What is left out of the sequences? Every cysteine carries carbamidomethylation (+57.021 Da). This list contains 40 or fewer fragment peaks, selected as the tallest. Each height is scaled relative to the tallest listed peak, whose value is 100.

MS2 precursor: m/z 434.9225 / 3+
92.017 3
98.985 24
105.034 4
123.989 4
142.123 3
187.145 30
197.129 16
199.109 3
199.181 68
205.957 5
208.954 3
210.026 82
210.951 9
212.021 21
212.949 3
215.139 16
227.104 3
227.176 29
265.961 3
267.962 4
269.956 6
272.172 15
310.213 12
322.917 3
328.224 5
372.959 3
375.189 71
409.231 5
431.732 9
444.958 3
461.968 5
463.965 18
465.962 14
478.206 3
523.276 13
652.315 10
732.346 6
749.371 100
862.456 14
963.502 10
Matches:
#1 LLLTLPENHPR (99%)
Formula: C59H99N17O16 | Calculated monoisotopic mass: 1301.7456 Da | Precursor mass error: +0.1 ppm | Bonds covered: 8 of 10
Fragment matches: int LT-CO (187.15), int LT-H2O (197.13), int PE-CO (199.11), a2 (199.18), int LT (215.14), int PE (227.10), b2 (227.18), y2 (272.17), int LLT-H2O (310.21), int LLT (328.22), y6 2+ (375.19), y3 (409.23), y7 2+ (431.73), int PENH (478.21), y4 (523.28), y5 (652.32), y6-NH3 (732.35), y6 (749.37), y7 (862.46), y8 (963.50)

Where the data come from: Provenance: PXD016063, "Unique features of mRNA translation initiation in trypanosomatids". The study's record names Leishmania tarentolae and Trypanosoma cruzi strain CL Brener. Proteins were subjected to digestion with trypsin. Measured on Q Exactive.